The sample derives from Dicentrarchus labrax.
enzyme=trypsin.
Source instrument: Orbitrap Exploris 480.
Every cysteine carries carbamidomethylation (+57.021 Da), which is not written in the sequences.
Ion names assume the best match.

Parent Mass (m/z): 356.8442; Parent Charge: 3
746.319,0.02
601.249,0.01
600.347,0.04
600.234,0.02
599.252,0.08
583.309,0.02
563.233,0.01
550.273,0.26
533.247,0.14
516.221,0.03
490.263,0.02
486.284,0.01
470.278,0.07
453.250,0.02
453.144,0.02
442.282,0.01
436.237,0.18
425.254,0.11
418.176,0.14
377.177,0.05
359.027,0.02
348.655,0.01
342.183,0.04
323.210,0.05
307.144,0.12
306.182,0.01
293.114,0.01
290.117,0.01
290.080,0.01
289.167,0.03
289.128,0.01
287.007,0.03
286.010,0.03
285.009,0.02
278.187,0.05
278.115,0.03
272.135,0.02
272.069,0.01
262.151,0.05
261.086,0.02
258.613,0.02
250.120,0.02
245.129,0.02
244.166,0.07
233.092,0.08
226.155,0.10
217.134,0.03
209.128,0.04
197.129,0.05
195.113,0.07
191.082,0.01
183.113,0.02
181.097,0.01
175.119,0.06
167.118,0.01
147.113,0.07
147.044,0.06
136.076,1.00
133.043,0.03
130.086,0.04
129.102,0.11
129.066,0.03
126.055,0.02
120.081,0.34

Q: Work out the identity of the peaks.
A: 120.081 immonium F, 129.102 y1-H2O+, 130.086 y1-NH3+, 133.043 immonium C(cam), 136.076 immonium Y, 147.113 y1+, 167.118 internal-PP-CO, 195.113 internal-PP, 209.128 b2-NH3+, 217.134 internal-PF-CO, 226.155 b2+, 245.129 internal-PF, 272.069 internal-EC-H2O, 290.080 internal-EC, 290.117 y2-NH3+, 293.114 internal-YE, 306.182 b3-NH3+, 307.144 y2+, 323.210 b3+, 342.183 internal-PPF, 418.176 y3-H2O+, 442.282 a4+, 453.144 internal-YEC, 453.250 b4-NH3+, 470.278 b4+, 599.252 y4+, 746.319 y5+

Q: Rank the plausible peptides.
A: KPPFYECK
Confidence: 99%

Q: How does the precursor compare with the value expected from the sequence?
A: Error in ppm: -0.2 (calculated m/z 356.8443).